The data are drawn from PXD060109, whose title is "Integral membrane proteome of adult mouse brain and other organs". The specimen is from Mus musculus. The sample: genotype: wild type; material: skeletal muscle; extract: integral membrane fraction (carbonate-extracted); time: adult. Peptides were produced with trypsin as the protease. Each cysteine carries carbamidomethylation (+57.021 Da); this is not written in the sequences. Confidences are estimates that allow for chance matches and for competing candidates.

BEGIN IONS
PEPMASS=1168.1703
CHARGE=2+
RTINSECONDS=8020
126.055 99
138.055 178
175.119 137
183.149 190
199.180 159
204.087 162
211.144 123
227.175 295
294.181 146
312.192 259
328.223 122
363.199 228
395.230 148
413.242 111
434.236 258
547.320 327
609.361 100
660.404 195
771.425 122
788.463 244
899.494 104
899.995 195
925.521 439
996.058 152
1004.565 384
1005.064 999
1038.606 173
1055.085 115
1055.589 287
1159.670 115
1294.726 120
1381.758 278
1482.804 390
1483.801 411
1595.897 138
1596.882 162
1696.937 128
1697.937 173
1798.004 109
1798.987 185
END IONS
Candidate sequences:
1. LLTPITTLTSQQIHQILASTR, 99%
Mods: none; Formula: C103H179N29O32; Monoisotopic mass: 2334.3271 Da; Precursor mass error: -0.4 ppm; Share of listed intensity explained: 69%; Cleavages seen: 16 of 20; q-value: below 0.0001; Protein match: Collagen alpha-3(VI) chain (Col6a3, E9PWQ3); Location: 1401-1421; Protein's organism: Mus musculus; Observed mass: 2334.326 Da
Peak labels:
- 175.119: y1 +R
- 363.199: y3 +ST
- 434.236: y4 +A
- 547.320: y5 +L
- 660.404: y6 +I
- 788.463: y7 +Q
- 925.521: y8 +H
- 1038.606: y9 +I
- 1294.726: y11 +QQ
- 1381.758: y12 +S
- 1482.804: y13 +T
- 1595.897: y14 +L
- 1696.937: y15 +T
- 899.494: y16++ +T
- 1004.565: y18++ +PI
- 1055.085: y19++ +T
- 227.175: b2 +LL
- 328.223: b3 +T
- 996.058: y18-NH3++
- 199.180: a2
- 183.149: int(PI-CO)
- 211.144: int(PI)
- 294.181: int(LTP-H2O)
- 312.192: int(LTP)
- 413.242: int(TPIT)
- 899.995: y16++ isotope
- 1483.801: y13 isotope
- 1697.937: y15 isotope